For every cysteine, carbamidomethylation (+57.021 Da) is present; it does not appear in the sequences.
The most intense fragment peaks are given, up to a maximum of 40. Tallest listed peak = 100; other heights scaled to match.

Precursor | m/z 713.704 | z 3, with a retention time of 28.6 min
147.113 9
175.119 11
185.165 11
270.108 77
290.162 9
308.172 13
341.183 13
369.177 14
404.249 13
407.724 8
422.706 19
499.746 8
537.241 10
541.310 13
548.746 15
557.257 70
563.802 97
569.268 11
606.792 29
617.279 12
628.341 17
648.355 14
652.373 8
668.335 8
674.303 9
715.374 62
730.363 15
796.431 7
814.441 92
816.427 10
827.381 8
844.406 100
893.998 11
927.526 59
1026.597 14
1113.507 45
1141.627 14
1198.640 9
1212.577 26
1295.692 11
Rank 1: GIHHGDLNPGDVIVSSHGTVK
Est. probability: 99%
Chemical formula: C92H147N29O30
Calculated monoisotopic mass: 2138.0869 Da
Explained intensity: 80%
Bonds covered: 14 of 20
Source protein: non-specific serine/threonine protein kinase (FRAAL6867, Q0RAQ0)
What each peak is: y1 at 147.11 | PGD internal at 270.11 | b3-H2O at 290.16 | b3 at 308.17 | PGDV internal at 369.18 | y4 at 404.25 | y8 2+ at 407.72 | b8 2+ at 422.71 | b10 2+ at 499.75 | y5 at 541.31 | b11-NH3 2+ at 548.75 | b11 2+ at 557.26 | b12 2+ at 606.79 | b6 at 617.28 | y6 at 628.34 | y13 2+ at 648.36 | y7 at 715.37 | b7 at 730.36 | y8-H2O at 796.43 | y8 at 814.44 | b8-NH3 at 827.38 | b8 at 844.41 | y9 at 927.53 | y10 at 1026.60 | b11 at 1113.51 | y11 at 1141.63 | y12 at 1198.64 | b12 at 1212.58 | y13 at 1295.69

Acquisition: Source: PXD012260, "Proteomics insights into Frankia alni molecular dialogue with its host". The biological source of the sample is Frankia alni ACN14a. The sample: strain: ACN14a. The peptides result from digestion with trypsin. Measured on Q Exactive.